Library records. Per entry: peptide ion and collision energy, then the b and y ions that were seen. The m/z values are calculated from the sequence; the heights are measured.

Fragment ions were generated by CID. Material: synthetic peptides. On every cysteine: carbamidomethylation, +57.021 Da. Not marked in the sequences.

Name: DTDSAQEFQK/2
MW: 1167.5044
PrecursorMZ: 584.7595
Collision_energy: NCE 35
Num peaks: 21
217.082 24 b2
275.171 13 y2
332.109 15 b3
340.174 1 y5++
375.693 1 y6++
419.141 28 b4
419.209 28 y7++
422.240 45 y3
476.722 28 y8++
490.178 34 b5
527.246 10 y9++
551.282 78 y4
618.237 31 b6
679.341 100 y5
747.279 32 b7
750.378 60 y6
837.410 66 y7
894.348 24 b8
952.437 90 y8
1022.406 60 b9
1053.485 1 y9

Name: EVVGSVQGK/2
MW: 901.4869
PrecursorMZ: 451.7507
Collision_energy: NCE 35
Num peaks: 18
147.113 3 y1
204.134 13 y2
216.134 1 y4++
229.118 10 b2
288.161 1 y6++
332.193 14 y3
337.695 100 y7++
385.208 3 b4
387.229 3 y8++
431.261 27 y4
472.240 1 b5
518.293 14 y5
571.309 1 b6
575.315 76 y6
674.383 32 y7
699.367 2 b7
756.389 4 b8
773.452 2 y8

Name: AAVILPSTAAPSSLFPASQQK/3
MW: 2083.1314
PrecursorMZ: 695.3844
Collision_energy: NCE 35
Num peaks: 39
202.119 1 y3++
242.150 8 b3
275.171 3 y2
281.153 2 y5++
329.680 17 y6++
355.234 20 b4
403.214 15 y7++
403.230 15 y3
468.318 36 b5
490.262 9 y4
503.272 8 y9++
561.299 9 y5
565.371 24 b6
595.314 39 y11++
630.833 21 y12++
652.403 26 b7
658.352 100 y6
666.351 47 y13++
753.451 9 b8
760.391 9 y15++
805.420 43 y7
808.918 75 y16++
824.488 12 b9
865.460 43 y17++
895.525 16 b10
918.504 17 y8
922.002 39 y18++
971.536 6 y19++
992.578 9 b11
1005.536 5 y9
1079.609 20 b12
1092.568 3 y10
1166.642 4 b13
1189.621 4 y11
1260.658 3 y12
1279.726 6 b14
1331.695 1 y13
1426.794 6 b15
1616.828 1 y16

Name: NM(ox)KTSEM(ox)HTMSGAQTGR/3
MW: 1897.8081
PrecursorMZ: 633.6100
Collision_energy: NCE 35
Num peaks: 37
231.127 1 y4++
232.140 1 y2
246.118 1 b4++
262.086 4 b2
295.156 1 y6++
333.188 1 y3
338.672 1 y7++
354.155 1 b6++
390.181 3 b3
404.193 1 y8++
454.716 2 y9++
461.247 3 y4
491.228 2 b4
496.202 3 b8++
523.246 3 y10++
532.284 2 y5
546.726 11 b9++
589.305 12 y6
596.763 12 y11++
612.246 100 b10++
655.762 2 b11++
661.285 1 y12++
676.337 16 y7
684.273 2 b12++
704.801 6 y13++
707.303 4 b6
719.792 1 b13++
755.325 15 y14++
783.821 1 b14++
807.378 15 y8
819.372 18 y15++
834.345 1 b15++
854.338 2 b7
892.890 1 y16++
908.425 8 y9
991.397 1 b8
1092.445 1 b9

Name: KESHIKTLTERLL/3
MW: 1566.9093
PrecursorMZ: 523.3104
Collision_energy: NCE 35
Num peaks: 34
173.092 1 b3++
201.147 2 y3++
245.186 3 y2
258.145 2 b2
265.668 1 y4++
298.164 2 b5++
316.192 2 y5++
345.177 2 b3
362.211 30 b6++
372.734 7 y6++
401.287 17 y3
423.258 4 y7++
469.277 18 b8++
482.236 18 b4
487.306 20 y8++
519.801 1 b9++
530.330 11 y4
543.848 10 y9++
584.322 3 b10++
595.320 27 b5
612.377 9 y10++
631.377 51 y5
655.893 24 y11++
662.373 7 b11++
718.915 13 b12++
720.414 100 y12++
723.415 14 b6
744.461 28 y6
824.462 2 b7
845.509 47 y7
937.547 1 b8
973.604 4 y8
1086.688 1 y9
1223.747 1 y10

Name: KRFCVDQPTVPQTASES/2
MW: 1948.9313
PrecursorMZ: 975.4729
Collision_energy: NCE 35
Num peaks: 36
322.124 1 y3
393.162 1 y4
432.272 1 b3
494.209 3 y5
516.258 1 b8++
592.302 1 b4
616.316 1 b10++
622.268 1 y6
664.843 1 b11++
691.371 3 b5
719.321 73 y7
728.872 2 b12++
779.396 4 b13++
806.398 60 b6
814.914 9 b14++
818.389 4 y8
858.430 7 b15++
911.425 2 y16++
919.437 1 y9
922.952 24 b16++
934.456 22 b7
1016.490 11 y10
1031.509 1 b8
1132.557 4 b9
1144.548 20 y11
1231.625 100 b10
1259.575 1 y12
1328.678 1 b11
1358.643 2 y13
1456.737 3 b12
1518.674 1 y14
1557.784 1 b13
1628.821 1 b14
1665.742 1 y15
1715.853 1 b15
1821.844 1 y16

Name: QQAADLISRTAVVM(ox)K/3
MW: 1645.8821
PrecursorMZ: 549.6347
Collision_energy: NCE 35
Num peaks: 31
197.112 1 y3++
246.646 1 y4++
257.124 3 b2
282.165 1 y5++
294.148 3 y2
328.162 1 b3
332.689 2 y6++
393.217 10 y3
399.199 1 b4
410.739 4 y7++
454.255 37 y8++
492.267 36 b9++
492.285 36 y4
510.797 40 y9++
514.226 2 b5
563.322 7 y5
567.339 70 y10++
624.853 49 y11++
627.844 1 b12++
660.371 55 y12++
664.370 11 y6
677.378 2 b13++
695.890 100 y13++
740.394 1 b7
750.896 5 b14++
759.919 3 y14++
820.471 1 y7
827.426 1 b8
907.503 1 y8
983.527 1 b9
1020.587 1 y9

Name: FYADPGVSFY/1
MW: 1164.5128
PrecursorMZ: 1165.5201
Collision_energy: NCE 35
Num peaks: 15
329.150 1 y2
382.176 1 b3
416.182 1 y3
497.203 3 b4
515.250 1 y4
572.271 1 y5
594.256 1 b5
651.277 8 b6
669.324 100 y6
750.346 65 b7
784.351 15 y7
837.378 33 b8
855.388 4 y8
984.446 68 b9
1018.452 1 y9

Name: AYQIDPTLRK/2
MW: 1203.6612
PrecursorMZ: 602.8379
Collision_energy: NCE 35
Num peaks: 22
235.108 8 b2
303.214 2 y2
307.703 2 y5++
363.166 24 b3
365.216 1 y6++
416.298 1 y3
421.758 1 y7++
476.250 16 b4
485.788 15 y8++
517.346 2 y4
529.785 1 b9++
567.319 9 y9++
591.277 30 b5
614.398 100 y5
688.330 1 b6
729.425 33 y6
789.378 1 b7
842.509 29 y7
902.462 1 b8
970.568 8 y8
1058.563 6 b9
1133.631 1 y9

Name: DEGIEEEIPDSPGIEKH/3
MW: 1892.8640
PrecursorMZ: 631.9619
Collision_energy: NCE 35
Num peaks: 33
207.111 1 y3++
245.077 9 b2
284.172 2 y2
292.164 1 y5++
302.098 11 b3
384.206 3 y7++
413.214 1 y3
415.182 8 b4
490.246 11 y9++
526.298 2 y4
544.225 5 b5
546.788 8 y10++
583.320 2 y5
611.309 11 y11++
673.268 2 b6
675.830 17 y12++
680.373 2 y6
740.352 87 y13++
767.405 4 y7
796.894 11 y14++
802.310 2 b7
825.404 100 y15++
882.432 1 y8
915.394 4 b8
979.484 5 y9
1012.447 1 b9
1092.568 1 y10
1127.474 1 b10
1214.506 1 b11
1221.611 1 y11
1311.559 1 b12
1368.580 1 b13
1610.707 1 b15